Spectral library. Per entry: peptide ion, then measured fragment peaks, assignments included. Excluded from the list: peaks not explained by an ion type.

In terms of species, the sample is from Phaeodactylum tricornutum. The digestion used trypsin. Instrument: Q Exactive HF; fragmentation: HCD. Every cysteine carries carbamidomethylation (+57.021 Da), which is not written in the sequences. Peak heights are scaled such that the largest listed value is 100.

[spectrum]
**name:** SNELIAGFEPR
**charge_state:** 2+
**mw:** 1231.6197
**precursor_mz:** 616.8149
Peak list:
102.055/15 <E immonium>
112.087/9 <R-NH3 immonium>
120.081/30 <F immonium>
158.092/19 <y1-NH3>
175.119/75 <y1>
185.056/23 <b2-NH3>
202.082/67 <b2>
242.149/5 <int(IAG)>
255.146/37 <y2-NH3>
272.172/100 <y2>
303.128/4 <a3>
314.097/28 <b3-NH3>
331.124/71 <b3>
427.186/14 <b4-NH3>
444.207/13 <b4>
548.281/5 <y4>
605.303/39 <y5>
676.340/88 <y6>
789.424/57 <y7>
902.512/23 <y8>
Certainty: 0.99

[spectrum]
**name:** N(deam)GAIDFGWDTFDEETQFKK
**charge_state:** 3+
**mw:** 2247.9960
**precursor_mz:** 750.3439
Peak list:
102.056/4 <E immonium>
120.081/54 <F immonium>
129.102/19 <y1-H2O>
130.087/5 <y1-NH3>
145.060/18 <a2>
147.113/14 <y1>
159.092/55 <W immonium>
173.056/100 <b2>
216.098/14 <a3>
244.091/57 <b3>
275.208/5 <y2>
357.178/4 <b4>
422.277/11 <y3>
651.385/15 <y5>
780.427/3 <y6>
909.462/10 <y7>
1024.496/19 <y8>
1171.569/15 <y9>
1272.613/13 <y10>
1387.632/20 <y11>
Certainty: 0.95

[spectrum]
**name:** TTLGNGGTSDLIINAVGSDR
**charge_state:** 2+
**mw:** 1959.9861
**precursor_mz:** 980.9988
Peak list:
129.102/19 <int(VG-CO)>
157.096/17 <int(VG)>
175.120/85 <y1>
185.092/42 <b2-H2O>
203.102/22 <b2>
298.176/18 <b3-H2O>
434.200/84 <y4>
533.269/48 <y5>
604.307/19 <y6>
718.346/84 <y7>
831.428/100 <y8>
944.510/57 <y9>
1057.600/45 <y10>
1172.625/16 <y11>
1259.643/65 <y12>
1360.684/16 <y13>
1417.738/21 <y14>
1474.726/18 <y15>
Certainty: 0.99